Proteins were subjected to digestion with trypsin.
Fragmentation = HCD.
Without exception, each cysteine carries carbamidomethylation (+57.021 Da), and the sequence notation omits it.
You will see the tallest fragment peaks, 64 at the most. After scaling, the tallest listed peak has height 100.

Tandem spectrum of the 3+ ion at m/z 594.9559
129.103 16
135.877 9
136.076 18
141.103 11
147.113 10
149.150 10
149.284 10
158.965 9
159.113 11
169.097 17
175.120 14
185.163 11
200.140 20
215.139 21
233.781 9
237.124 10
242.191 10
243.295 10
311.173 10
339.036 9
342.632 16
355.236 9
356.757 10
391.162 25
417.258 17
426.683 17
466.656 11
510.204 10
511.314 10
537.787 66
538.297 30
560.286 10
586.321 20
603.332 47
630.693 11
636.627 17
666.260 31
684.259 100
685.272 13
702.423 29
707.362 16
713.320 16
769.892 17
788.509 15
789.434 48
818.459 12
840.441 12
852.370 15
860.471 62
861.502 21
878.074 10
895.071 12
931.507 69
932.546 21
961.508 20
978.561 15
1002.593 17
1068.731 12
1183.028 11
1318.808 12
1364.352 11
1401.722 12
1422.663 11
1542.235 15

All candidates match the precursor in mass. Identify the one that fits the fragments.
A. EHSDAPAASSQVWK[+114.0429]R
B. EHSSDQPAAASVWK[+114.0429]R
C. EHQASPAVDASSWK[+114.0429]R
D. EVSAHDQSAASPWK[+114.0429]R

B

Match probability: 99%
Fragment matches:
175.120  y1
417.258  y2
603.332  y3
702.423  y4
789.434  y5
860.471  y6
931.507  y7
684.259  b6
342.632  b6 2+
391.162  b7 2+
852.370  b8
426.683  b8 2+
586.321  y3-NH3
666.260  b6-H2O
141.103  int(PA-CO)
169.097  int(PA)
311.173  int(PAAA)
685.272  b6 isotope